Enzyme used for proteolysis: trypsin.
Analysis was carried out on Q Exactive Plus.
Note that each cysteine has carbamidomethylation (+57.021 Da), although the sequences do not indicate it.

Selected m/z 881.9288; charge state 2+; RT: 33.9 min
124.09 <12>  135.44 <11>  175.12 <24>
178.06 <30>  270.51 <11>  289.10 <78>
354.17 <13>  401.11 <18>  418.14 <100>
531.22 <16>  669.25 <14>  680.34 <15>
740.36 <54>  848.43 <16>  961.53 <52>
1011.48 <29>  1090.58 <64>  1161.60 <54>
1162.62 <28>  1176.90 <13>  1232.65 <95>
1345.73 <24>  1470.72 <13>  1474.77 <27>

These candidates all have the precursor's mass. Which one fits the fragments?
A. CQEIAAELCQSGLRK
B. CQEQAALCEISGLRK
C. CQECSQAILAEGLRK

(A)

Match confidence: 99%
Annotation: 418.14 is b3, 1232.65 is y11, 289.10 is b2, 1090.58 is y9, 1161.60 is y10, 961.53 is y8, 1474.77 is y13, 1345.73 is y12, 401.11 is b3-NH3, 848.43 is y7, 531.22 is b4